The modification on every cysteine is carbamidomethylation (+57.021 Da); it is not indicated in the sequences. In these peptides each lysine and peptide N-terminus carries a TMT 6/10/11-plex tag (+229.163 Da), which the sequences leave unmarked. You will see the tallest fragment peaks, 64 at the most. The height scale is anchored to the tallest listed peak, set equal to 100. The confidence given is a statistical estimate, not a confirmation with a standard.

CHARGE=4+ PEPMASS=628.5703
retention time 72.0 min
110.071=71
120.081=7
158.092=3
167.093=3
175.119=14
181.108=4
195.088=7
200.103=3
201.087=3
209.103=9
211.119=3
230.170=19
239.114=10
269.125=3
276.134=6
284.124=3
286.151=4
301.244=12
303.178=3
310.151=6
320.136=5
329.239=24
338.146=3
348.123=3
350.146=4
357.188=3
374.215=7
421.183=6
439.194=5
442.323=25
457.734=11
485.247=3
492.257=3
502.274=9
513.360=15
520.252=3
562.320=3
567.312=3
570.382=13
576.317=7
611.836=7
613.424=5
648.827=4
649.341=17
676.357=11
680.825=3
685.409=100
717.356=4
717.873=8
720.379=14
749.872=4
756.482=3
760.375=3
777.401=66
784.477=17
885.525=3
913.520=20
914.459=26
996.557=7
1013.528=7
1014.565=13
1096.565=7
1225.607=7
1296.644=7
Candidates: {"VLAGDVETHAEM[+15.9949]VHGAFQAQR": "near certain, 99%"}
Calculated mass: 2510.2539 Da; Precursor mass error: -0.7 ppm; Intensity explained: 94%; Cleavages seen: 20 of 20; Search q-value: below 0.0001; Protein: Adenylyl cyclase-associated protein 2 (Cap2, Q9CYT6); Position in protein: 66-86; Measured neutral mass: 2510.252 Da; Stretches of unproven order: none
Fragment matches:
110.071=71 immonium H
120.081=7 immonium F
158.092=3 y1-NH3
167.093=3 internal HG-CO
175.119=14 y1
181.108=4 internal HA-CO
195.088=7 internal HG
200.103=3 internal QA
201.087=3 internal AE
209.103=9 internal HA
211.119=3 internal TH-CO
230.170=19 whole tag
239.114=10 internal TH
269.125=3 n/a
276.134=6 internal FQ
284.124=3 n/a
286.151=4 y2-NH3
301.244=12 a1
303.178=3 y2
310.151=6 internal THA
320.136=5 internal HAE-H2O
329.239=24 b1
338.146=3 internal HAE
348.123=3 internal AEM[+15.9949]
350.146=4 n/a
357.188=3 y3-NH3
374.215=7 y3
421.183=6 n/a
439.194=5 internal ETHA
442.323=25 b2
457.734=11 y8(2+)
485.247=3 y4-NH3
492.257=3 n/a
502.274=9 y4
513.360=15 b3
520.252=3 n/a
562.320=3 n/a
567.312=3 b9-H2O(2+)
570.382=13 b4
576.317=7 b9(2+)
611.836=7 b10(2+)
613.424=5 n/a
648.827=4 y12-CH4SO(2+)
649.341=17 y5
676.357=11 b11(2+)
680.825=3 y12(2+)
685.409=100 b5
717.356=4 n/a
717.873=8 n/a
720.379=14 y6
749.872=4 b12(2+)
756.482=3 a6
760.375=3 y7-NH3
777.401=66 y7
784.477=17 b6
885.525=3 a7
913.520=20 b7
914.459=26 y8
996.557=7 b8-H2O
1013.528=7 y9
1014.565=13 b8
1096.565=7 y10-CH4SO
1225.607=7 y11-CH4SO
1296.644=7 y12-CH4SO

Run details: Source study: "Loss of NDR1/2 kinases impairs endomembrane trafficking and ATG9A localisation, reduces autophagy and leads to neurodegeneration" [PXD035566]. Species sampled: Mus musculus. The study asks how loss of the kinases NDR1 and NDR2 in neurons affects brain proteostasis, endocytosis and autophagy. Hippocampi from five neuron-specific Ndr1/2 double knockout mice and five control littermates at postnatal day 20 were TMT 10-plex labelled and analysed for total proteome and phosphoproteome. Only two runs are deposited: one high-pH fraction of the total proteome acquired with two fragmentation methods. Experimental condition: strain: C57BL/6J background; material: hippocampus; time: postnatal day 20; extract: total proteome (phospho-enrichment flow-through), high-pH reversed-phase fraction; tmt mix: 5 control and 5 Ndr1/2 double knockout hippocampi; fraction: high-pH fraction 4. For digestion, trypsin was used. Recorded with HCD fragmentation (instrument: Orbitrap Eclipse).